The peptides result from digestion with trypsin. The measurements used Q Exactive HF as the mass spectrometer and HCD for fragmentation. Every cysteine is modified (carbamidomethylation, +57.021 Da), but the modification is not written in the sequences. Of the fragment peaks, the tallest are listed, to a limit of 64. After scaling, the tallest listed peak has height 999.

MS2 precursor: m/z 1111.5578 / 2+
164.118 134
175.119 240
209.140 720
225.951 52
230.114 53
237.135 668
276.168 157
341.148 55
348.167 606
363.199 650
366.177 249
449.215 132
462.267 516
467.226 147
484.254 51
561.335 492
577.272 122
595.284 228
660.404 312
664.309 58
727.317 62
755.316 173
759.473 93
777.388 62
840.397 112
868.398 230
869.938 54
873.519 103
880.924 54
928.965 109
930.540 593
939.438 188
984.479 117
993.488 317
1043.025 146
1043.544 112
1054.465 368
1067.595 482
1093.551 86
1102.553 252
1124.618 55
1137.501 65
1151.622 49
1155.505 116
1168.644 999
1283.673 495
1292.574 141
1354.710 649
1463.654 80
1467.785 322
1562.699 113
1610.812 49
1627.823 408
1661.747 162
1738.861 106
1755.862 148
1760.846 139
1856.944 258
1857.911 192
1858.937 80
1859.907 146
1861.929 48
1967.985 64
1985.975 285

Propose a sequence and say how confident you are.
HVETQCLADTHGNVVVVSTR
Confidence: very high, 99%
Runners-up: none found

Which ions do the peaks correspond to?
y1 at 175.119; a2 at 209.140; int TQ at 230.114; b2 at 237.135; y2 at 276.168; b3-H2O at 348.167; y3 at 363.199; b3 at 366.177; b4-H2O at 449.215; y4 at 462.267; b4 at 467.226; y5 at 561.335; b5-H2O at 577.272; b5 at 595.284; y6 at 660.404; a6 at 727.317; b6 at 755.316; y7 at 759.473; b7 at 868.398; y16-NH3²⁺ at 869.938; y8 at 873.519; b16²⁺ at 880.924; y17²⁺ at 928.965; y9 at 930.540; b8 at 939.438; y18-H2O²⁺ at 984.479; y18²⁺ at 993.488; y19²⁺ at 1043.025; b9 at 1054.465; y10 at 1067.595; precursor-H2O²⁺ at 1102.553; b10-H2O at 1137.501; y11-NH3 at 1151.622; b10 at 1155.505; y11 at 1168.644; y12 at 1283.673; b11 at 1292.574; y13 at 1354.710; y14 at 1467.785; b14 at 1562.699; y15 at 1627.823; y16-NH3 at 1738.861; b16 at 1760.846; y17 at 1856.944; b17 at 1859.907; y18 at 1985.975

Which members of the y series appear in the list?
y1, y2, y3, y4, y5, y6, y7, y8, y9, y10, y11, y12, y13, y14, y15, y17, y18 and y19.

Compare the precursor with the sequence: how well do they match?
A theoretical m/z of 1111.5528 puts the error at +4.5 ppm.

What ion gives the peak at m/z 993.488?
Identity of m/z 993.488: y18²⁺ - the last 18 residues (ETQCLADTHGNVVVVSTR), charge 2+.